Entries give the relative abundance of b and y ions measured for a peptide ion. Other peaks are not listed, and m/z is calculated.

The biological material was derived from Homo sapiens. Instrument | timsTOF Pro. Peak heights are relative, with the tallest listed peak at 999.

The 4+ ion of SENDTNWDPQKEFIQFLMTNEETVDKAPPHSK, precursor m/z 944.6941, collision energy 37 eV
#1 382.724[881] "y7^2"
#2 547.199[718] "b5"
#3 565.309[245] "y5"
#4 636.346[509] "y6"
#5 722.802[654] "b12^2"
#6 726.360[890] "y13^2"
#7 764.441[481] "y7"
#8 776.884[627] "y14^2"
#9 796.337[999] "b13^2"
#10 842.404[936] "y15^2"
#11 847.322[182] "b7"
#12 852.879[754] "b14^2"
#13 879.468[500] "y8"
#14 898.946[518] "y16^2"
#15 916.908[436] "b15^2"
#16 962.349[990] "b8"
#17 1036.510[672] "y18^2"
#18 1046.984[536] "b17^2"
#19 1166.586[454] "y20^2"
#20 1187.460[418] "b10"

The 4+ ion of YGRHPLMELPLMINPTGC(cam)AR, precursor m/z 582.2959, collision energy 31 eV
#1 246.156[334] "y2"
#2 306.156[31] "b5^2"
#3 331.158[452] "y6^2"
#4 362.698[390] "b6^2"
#5 377.193[191] "b3"
#6 406.187[320] "y3"
#7 428.218[348] "b7^2"
#8 463.208[258] "y4"
#9 492.740[303] "b8^2"
#10 514.252[188] "b4"
#11 549.282[999] "b9^2"
#12 564.256[351] "y5"
#13 597.808[324] "b10^2"
#14 654.350[446] "b11^2"
#15 661.309[950] "y6"
#16 719.870[271] "b12^2"
#17 724.389[143] "b6"
#18 775.352[212] "y7"
#19 855.429[212] "b7"
#20 888.436[150] "y8"
#21 984.472[174] "b8"
#22 1019.476[174] "y9"
#23 1097.556[244] "b9"
#24 1307.693[31] "b11"
#25 1438.733[334] "b12"

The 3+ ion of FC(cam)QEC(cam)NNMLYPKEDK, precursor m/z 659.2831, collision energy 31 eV
#1 262.140[279] "y2"
#2 308.106[187] "b2"
#3 308.669[409] "y5^2"
#4 390.200[263] "y6^2"
#5 391.182[190] "y3"
#6 436.165[187] "b3"
#7 446.742[260] "y7^2"
#8 512.263[346] "y8^2"
#9 519.277[231] "y4"
#10 565.208[190] "b4"
#11 569.284[276] "y9^2"
#12 616.330[999] "y5"
#13 626.306[393] "y10^2"
#14 706.321[276] "y11^2"
#15 725.238[101] "b5"
#16 770.842[260] "y12^2"
#17 779.393[225] "y6"
#18 834.871[282] "y13^2"
#19 892.477[431] "y7"
#20 914.887[292] "y14^2"
#21 915.368[403] "b14^2"
#22 953.324[168] "b7"
#23 1023.518[165] "y8"
#24 1197.449[289] "b9"
#25 1411.634[76] "y11"

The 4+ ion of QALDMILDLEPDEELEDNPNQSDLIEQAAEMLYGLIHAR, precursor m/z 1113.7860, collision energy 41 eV
#1 313.187[999] "b3"
#2 666.405[698] "y6"
#3 672.339[561] "b6"
#4 785.423[848] "b7"
#5 900.450[876] "b8"
#6 942.552[903] "y8"
#7 1013.534[370] "b9"
#8 1073.592[712] "y9"
#9 1142.576[315] "b10"
#10 1273.672[452] "y11"

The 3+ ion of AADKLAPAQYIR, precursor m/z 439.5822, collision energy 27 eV
#1 288.203[542] "y2"
#2 374.211[999] "y6^2"
#3 386.203[485] "b4"
#4 451.266[668] "y3"
#5 499.287[809] "b5"
#6 515.272[77] "b10^2"
#7 570.325[844] "b6"
#8 579.325[542] "y4"
#9 623.351[971] "y11^2"
#10 650.362[492] "y5"
#11 667.377[647] "b7"
#12 747.415[725] "y6"
#13 818.452[373] "y7"
#14 931.536[415] "y8"

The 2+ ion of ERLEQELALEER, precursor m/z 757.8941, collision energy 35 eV
#1 304.162[777] "y2"
#2 617.325[999] "y5"
#3 730.409[930] "y6"
#4 785.379[971] "b6"
#5 969.500[486] "b8"
#6 987.511[971] "y8"
#7 1116.553[846] "y9"
#8 1211.627[971] "b10"

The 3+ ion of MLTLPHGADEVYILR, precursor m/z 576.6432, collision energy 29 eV
#1 288.203[596] "y2"
#2 401.287[614] "y3"
#3 564.350[999] "y4"
#4 586.807[917] "y10^2"
#5 635.333[990] "y11^2"
#6 663.419[578] "y5"
#7 664.321[578] "b12^2"
#8 691.875[760] "y12^2"
#9 693.375[559] "b6"
#10 742.399[990] "y13^2"
#11 792.461[678] "y6"
#12 798.941[788] "y14^2"
#13 907.488[568] "y7"
#14 978.525[568] "y8"
#15 1035.547[477] "y9"
#16 1269.659[431] "y11"

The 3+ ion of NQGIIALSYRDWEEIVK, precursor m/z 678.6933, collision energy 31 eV
#1 243.109[519] "b2"
#2 300.130[736] "b3"
#3 359.265[453] "y3"
#4 413.214[552] "b4"
#5 488.308[388] "y4"
#6 617.350[776] "y5"
#7 710.420[539] "b7"
#8 719.372[519] "y11^2"
#9 754.891[638] "y12^2"
#10 803.430[473] "y6"
#11 811.433[559] "y13^2"
#12 867.975[171] "y14^2"
#13 896.486[999] "y15^2"